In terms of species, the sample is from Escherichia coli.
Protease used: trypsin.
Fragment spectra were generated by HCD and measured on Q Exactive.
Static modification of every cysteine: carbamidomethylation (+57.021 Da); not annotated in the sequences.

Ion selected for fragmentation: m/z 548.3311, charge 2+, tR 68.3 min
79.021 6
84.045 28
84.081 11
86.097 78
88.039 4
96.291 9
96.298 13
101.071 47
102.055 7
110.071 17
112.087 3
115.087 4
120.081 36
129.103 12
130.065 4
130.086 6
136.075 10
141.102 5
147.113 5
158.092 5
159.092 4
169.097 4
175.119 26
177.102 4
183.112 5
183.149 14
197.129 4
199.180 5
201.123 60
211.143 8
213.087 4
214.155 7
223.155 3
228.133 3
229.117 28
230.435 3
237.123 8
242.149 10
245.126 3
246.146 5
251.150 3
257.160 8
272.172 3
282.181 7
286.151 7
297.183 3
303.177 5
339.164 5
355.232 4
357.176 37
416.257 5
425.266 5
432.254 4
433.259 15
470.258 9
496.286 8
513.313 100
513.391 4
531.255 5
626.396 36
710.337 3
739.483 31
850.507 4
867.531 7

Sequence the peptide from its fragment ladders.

The precursor's neutral mass is 1094.648 Da, given m/z 548.3311 and charge 2+.

y series read C-terminus first; origin at water plus a proton (19.018):
y1 175.119: +156.101 = R
y? 303.177: +128.058 = maybe Q, or A + G; order not shown
y? 416.257: +113.080 = L/I
y? 513.313: +97.056 = P
y? 626.396: +113.083 = L/I
y? 739.483: +113.087 = L/I
y? 867.531: +128.048 = Q
Subtracting the last y ion from MH+: 228.12 = maybe D + L/I, or E + V; order not shown

In the b series, reading runs from the N-terminus and begins at a proton (1.007):
b2 229.117: +228.110 = maybe D + L/I, or E + V, or M + P; order not shown
b3 357.176: +128.059 = Q
b4 470.258: +113.082 = L/I

So far the sequence reads {228.110}QLLPL{128.058}R, with masses in place of the unread parts. Read L as L or I.

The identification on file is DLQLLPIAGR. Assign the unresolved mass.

DL accounts for the 228.110 gap (calc. 228.111).
AG accounts for the 128.058 gap (calc. 128.059).
Total: 1094.645 Da calculated, 1094.648 Da from the precursor.

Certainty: 0.99
Labelled peaks: 175.119 -> y_1+, 303.177 -> y_3+, 416.257 -> y_4+, 513.313 -> y_5+, 257.160 -> y_5++, 626.396 -> y_6+, 739.483 -> y_7+, 867.531 -> y_8+, 229.117 -> b_2+, 357.176 -> b_3+, 470.258 -> b_4+, 158.092 -> y_1-NH3+, 286.151 -> y_3-NH3+, 496.286 -> y_5-NH3+, 850.507 -> y_8-NH3+, 339.164 -> b_3-H2O+, 88.039 -> a_1+, 201.123 -> a_2+, 183.149 -> internal LP-CO, 211.143 -> internal LP, 214.155 -> internal LQ-CO, 242.149 -> internal LQ, 282.181 -> internal PIA, 355.232 -> internal LQL, 84.045 -> imm(Q-NH3), 86.097 -> imm(L/I), 101.071 -> imm(Q), 112.087 -> imm(R-NH3)